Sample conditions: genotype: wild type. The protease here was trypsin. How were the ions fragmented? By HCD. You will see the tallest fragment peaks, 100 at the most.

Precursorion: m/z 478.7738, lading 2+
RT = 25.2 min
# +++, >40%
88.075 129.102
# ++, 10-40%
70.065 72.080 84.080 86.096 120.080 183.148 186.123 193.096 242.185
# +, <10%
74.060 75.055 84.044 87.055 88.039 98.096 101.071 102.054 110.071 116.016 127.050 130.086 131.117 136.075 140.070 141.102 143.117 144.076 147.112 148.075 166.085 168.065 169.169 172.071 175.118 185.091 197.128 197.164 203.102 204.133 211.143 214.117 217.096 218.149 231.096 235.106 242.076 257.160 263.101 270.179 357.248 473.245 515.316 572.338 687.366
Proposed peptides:
#1 [Carbamidomethyl]-VLDSGAPIK - tentative
Matched peaks: 70.065 is imm. P, 72.080 is imm. V, 84.080 is imm. K-NH3, 86.096 is imm. L/I, 88.039 is imm. D, 129.102 is a1, 130.086 is y1-NH3, 147.112 is y1, 183.148 is int PI-CO, 211.143 is int PI, 242.185 is a2, 270.179 is b2, 357.248 is y3, 572.338 is y6, 687.366 is y7